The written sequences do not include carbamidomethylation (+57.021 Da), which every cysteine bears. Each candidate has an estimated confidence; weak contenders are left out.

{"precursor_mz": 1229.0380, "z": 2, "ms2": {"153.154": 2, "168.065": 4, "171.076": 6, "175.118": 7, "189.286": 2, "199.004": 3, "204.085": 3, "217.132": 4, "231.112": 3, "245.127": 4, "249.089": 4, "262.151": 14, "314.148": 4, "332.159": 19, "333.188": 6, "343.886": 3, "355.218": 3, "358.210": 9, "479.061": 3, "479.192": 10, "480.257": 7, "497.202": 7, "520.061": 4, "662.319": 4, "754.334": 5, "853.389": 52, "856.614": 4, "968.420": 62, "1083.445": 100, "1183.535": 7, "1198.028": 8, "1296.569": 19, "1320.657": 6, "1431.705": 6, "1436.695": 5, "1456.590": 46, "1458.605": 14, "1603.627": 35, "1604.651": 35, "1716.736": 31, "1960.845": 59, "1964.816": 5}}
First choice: FTTM(+15.99)PFLFCNVN(+0.98)DVCNFASR (confidence 0.99)
Elemental formula: C108H157N27O33S3 | Calculated mass: 2456.0599 Da | Precursor mass error: +0.6 ppm | Matched intensity: 84% | Bond coverage: 13 of 19 | Organism: Homo sapiens | Residues whose order the peaks leave open: F1-M4, P5-F6, N10-V11, C15-N16
Explained peaks: [(175.118, "y1"), (262.151, "y2"), (333.188, "y3"), (480.257, "y4"), (754.334, "y6"), (853.389, "y7"), (968.420, "y8"), (1083.445, "y9"), (1296.569, "y11"), (1456.590, "y12"), (1603.627, "y13"), (1716.736, "y14"), (1960.845, "y16"), (497.202, "b4"), (1604.651, "b13"), (245.127, "y2-NH3"), (231.112, "b2-H2O"), (332.159, "b3-H2O"), (479.192, "b4-H2O"), (249.089, "internal TM(+15.99)"), (358.210, "internal PFL")]

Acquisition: The sample derives from Homo sapiens. Sample details: material: kidney glomeruli (laser-microdissected, FFPE biopsy); clinical group: control (time zero kidney transplant). Digestion of the proteins employed trypsin. Instrument | Q Exactive.